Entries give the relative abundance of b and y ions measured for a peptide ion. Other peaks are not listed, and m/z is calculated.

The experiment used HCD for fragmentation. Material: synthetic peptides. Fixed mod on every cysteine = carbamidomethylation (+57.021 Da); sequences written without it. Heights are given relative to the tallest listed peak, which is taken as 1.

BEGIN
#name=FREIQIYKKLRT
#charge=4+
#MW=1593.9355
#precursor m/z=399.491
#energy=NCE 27
mz,I,Ion
120.066,0.119,y1+
217.113,0.119,b3++
259.176,0.030,y4++
276.167,0.090,y2+
304.177,0.194,b2+
307.868,0.060,y7+++
323.224,0.239,y5++
337.685,0.090,b5++
388.248,0.045,y9+++
389.251,0.313,y3+
404.756,0.627,y6++
433.219,0.776,b3+
461.298,1.000,y7++
483.296,0.284,y11+++
525.327,0.358,y8++
546.303,0.507,b4+
645.441,0.328,y5+
674.362,0.149,b5+
808.504,0.164,y6+
END

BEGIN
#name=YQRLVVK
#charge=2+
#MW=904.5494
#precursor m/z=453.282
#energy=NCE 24
mz,I,Ion
147.113,0.610,y1+
246.181,0.340,y2+
281.161,0.020,b4++
292.129,0.040,b2+
330.695,0.150,b5++
345.250,0.030,y3+
371.750,0.030,y6++
380.229,0.050,b6++
448.230,0.040,b3+
458.334,0.020,y4+
561.314,0.080,b4+
614.435,0.090,y5+
660.383,0.680,b5+
742.493,0.050,y6+
759.451,1.000,b6+
END

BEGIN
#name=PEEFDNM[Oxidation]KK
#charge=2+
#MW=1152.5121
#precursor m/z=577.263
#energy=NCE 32
mz,I,Ion
147.113,0.710,y1+
227.103,1.000,b2+
275.208,0.160,y2+
356.145,0.470,b3+
503.214,0.090,b4+
528.737,0.120,y8++
536.286,0.340,y4+
618.241,0.170,b5+
651.313,0.240,y5+
798.381,0.410,y6+
927.424,0.650,y7+
1056.467,0.450,y8+
END